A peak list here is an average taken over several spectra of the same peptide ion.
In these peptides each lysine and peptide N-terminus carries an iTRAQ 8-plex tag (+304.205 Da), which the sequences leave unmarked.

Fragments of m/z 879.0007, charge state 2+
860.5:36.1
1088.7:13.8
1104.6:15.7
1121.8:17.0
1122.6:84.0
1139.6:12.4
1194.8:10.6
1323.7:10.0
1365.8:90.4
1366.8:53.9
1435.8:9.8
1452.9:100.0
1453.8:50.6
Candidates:
1) SPEEIFDALK, probability 90%
Modified residues: only the fixed ones
Chemical formula: C66[13C]14H129N17[15N]2O24
Theoretical neutral mass: 1755.9868 Da
Peak annotations: b5 at 860.5, b7-H2O at 1104.6, b7 at 1122.6, y7 at 1139.6, y9 at 1365.8, y9 isotope at 1366.8

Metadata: Organism of origin: Arabidopsis thaliana. MS/MS fragmentation: CID. Expect fragment mass errors of up to 0.5 m/z.